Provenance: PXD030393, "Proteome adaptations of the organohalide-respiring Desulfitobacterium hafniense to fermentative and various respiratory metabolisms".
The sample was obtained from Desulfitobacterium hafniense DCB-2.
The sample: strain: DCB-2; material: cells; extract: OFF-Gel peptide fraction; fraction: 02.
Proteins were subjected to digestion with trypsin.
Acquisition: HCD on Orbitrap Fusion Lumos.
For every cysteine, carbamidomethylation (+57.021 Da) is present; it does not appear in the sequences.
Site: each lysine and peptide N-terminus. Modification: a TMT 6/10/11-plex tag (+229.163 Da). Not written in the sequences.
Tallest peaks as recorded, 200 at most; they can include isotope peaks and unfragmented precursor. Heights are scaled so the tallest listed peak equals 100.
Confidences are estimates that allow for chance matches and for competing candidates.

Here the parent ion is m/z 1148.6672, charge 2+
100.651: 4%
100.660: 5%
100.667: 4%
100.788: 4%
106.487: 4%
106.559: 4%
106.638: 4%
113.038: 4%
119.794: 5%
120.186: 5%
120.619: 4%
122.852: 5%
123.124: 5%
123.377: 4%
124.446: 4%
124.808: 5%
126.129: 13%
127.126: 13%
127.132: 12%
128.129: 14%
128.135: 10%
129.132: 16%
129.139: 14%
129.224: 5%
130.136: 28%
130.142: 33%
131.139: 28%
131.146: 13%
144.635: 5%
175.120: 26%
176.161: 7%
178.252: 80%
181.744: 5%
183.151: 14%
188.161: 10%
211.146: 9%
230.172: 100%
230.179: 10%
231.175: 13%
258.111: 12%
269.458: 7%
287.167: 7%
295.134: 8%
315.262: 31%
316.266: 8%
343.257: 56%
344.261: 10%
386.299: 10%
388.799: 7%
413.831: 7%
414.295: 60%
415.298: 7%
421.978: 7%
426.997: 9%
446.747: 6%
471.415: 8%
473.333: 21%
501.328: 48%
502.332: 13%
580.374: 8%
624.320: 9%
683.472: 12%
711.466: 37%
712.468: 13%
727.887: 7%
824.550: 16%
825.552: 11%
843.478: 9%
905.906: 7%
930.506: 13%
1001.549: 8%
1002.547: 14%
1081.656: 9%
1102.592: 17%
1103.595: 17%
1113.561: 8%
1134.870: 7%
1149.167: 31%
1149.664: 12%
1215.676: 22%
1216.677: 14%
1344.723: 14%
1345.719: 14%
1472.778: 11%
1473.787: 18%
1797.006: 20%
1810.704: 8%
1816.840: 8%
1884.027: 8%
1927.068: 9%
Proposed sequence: IASPLIQELTASGAAQEVLR
Assignment confidence: 0.99
Competing matches: none
Formula: C98[13C]4H175N26[15N]O32
Monoisotopic mass: 2295.3001 Da
Backbone bonds with an ion: 12 of 19
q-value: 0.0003
Protein: Chaperone protein ClpB (clpB, B8FXB9)
Residues: 723-742
Order not shown by the fragments: P4-L5, G13-L19
Peak identities: tag ion 230.17; b2 414.30; b1 343.26; b3 501.33; b5 711.47; tag reporter 130.14; a1 315.26; tag reporter 131.14; tag reporter 130.14; y1 175.12; y12 1215.68; a3 473.33; y14 13C 1473.79; y11 13C 1103.60; y11 1102.59; b6 824.55; tag reporter 129.13; y13 13C 1345.72; y13 1344.72; y12 13C 1216.68; tag reporter 129.14; internal PL-CO 183.15; tag reporter 128.13; b5 13C 712.47; tag reporter 127.13; tag reporter 126.13; tag reporter 131.15; b3 13C 502.33; tag ion 13C 231.18; y9 930.51; a5 683.47; tag reporter 127.13; internal QE 258.11; y14 1472.78; b6 13C 825.55; tag reporter 128.14; a2 386.30; b1 13C 344.26; y8 843.48; internal PL 211.15; b8 1081.66; y10 1001.55; b4-H2O 580.37; a1 13C 316.27; b2 13C 415.30; y14-H2O++ 727.89